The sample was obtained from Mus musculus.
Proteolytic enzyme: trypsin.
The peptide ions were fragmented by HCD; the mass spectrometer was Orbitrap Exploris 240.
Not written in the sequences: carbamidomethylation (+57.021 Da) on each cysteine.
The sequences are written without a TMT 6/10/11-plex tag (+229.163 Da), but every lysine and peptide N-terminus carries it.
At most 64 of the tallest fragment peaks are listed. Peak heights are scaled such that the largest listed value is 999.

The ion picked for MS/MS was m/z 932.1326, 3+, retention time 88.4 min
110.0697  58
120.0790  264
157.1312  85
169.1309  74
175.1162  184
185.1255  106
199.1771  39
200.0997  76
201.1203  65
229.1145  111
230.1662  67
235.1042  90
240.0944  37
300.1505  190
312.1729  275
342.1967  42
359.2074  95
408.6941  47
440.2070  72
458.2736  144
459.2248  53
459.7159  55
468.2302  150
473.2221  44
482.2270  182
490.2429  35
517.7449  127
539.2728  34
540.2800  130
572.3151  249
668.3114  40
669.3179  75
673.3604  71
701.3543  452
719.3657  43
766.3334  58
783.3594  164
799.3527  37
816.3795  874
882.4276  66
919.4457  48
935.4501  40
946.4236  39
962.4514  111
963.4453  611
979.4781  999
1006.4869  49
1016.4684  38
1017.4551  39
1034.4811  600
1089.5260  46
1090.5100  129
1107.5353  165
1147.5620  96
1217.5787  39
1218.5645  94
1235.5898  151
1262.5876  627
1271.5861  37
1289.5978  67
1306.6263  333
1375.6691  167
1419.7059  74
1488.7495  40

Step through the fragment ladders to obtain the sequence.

The neutral mass of the precursor (m/z 932.1326, 3+) is 2793.376 Da.

Starting from water plus a proton (19.018), the y series reads from the C-terminus:
y1 175.1162: +156.0984 = R
y2 312.1729: +137.0567 = H
y4 540.2800: +228.1071 = possibly D + L/I, or E + V, or M + P
y5 669.3179: +129.0379 = E
y6 783.3594: +114.0415 = N
y7 882.4276: +99.0682 = V
y8 979.4781: +97.0505 = P
y9 1107.5353: +128.0572 = Q
y10 1235.5898: +128.0545 = Q
y11 1306.6263: +71.0365 = A
y12 1419.7059: +113.0796 = L/I
From: last y ion; to: whole peptide (MH+); difference: 1374.68 = an unassigned stretch

b ladder (N-terminus first), start = proton (1.007):
b1 359.2074: +358.2001 = E with the terminal +229.16
b2 458.2736: +99.0662 = V
b3 572.3151: +114.0415 = N
b4 701.3543: +129.0392 = E
b5 816.3795: +115.0252 = perhaps D
b6 963.4453: +147.0658 = F
b7 1034.4811: +71.0358 = A
b8 1147.5620: +113.0809 = L/I
b9 1262.5876: +115.0256 = D
b10 1375.6691: +113.0815 = L/I
b11 1488.7495: +113.0804 = L/I

Together the steps give EVNE{115.0252}FALDLLAQQPVNE{228.1071}HR, with each open stretch written as its mass. L = Leu or Ile.

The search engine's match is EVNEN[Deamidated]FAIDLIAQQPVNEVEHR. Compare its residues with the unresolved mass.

115.0252 Da is N[Deamidated], whose residues add up to 115.027.
228.1071 Da is VE, whose residues add up to 228.111.
Total: 2793.414 Da calculated, 2793.376 Da from the precursor.

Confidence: 0.99
Identified fragments:
mz,ion
110.0697,immonium H
120.0790,immonium F
157.1312,int. AI-CO
175.1162,y1
185.1255,int. AI
200.0997,int. AQ
201.1203,int. ID-CO
229.1145,int. ID
230.1662,intact tag
300.1505,int. AID
312.1729,y2
342.1967,int. IDL
359.2074,b1
440.2070,int. PVNE
458.2736,b2
490.2429,y8^2+
539.2728,int. PVNEV
540.2800,y4
572.3151,b3
668.3114,int. PVNEVE
669.3179,y5
673.3604,a4
701.3543,b4
766.3334,y6-NH3
783.3594,y6
799.3527,b5-NH3
816.3795,b5
882.4276,y7
935.4501,a6
946.4236,b6-NH3
962.4514,y8-NH3
963.4453,b6
979.4781,y8
1006.4869,a7
1016.4684,b7-H2O
1017.4551,b7-NH3
1034.4811,b7
1089.5260,y9-H2O
1090.5100,y9-NH3
1107.5353,y9
1147.5620,b8
1217.5787,y10-H2O
1218.5645,y10-NH3
1235.5898,y10
1262.5876,b9
1289.5978,y11-NH3
1306.6263,y11
1375.6691,b10
1419.7059,y12
1488.7495,b11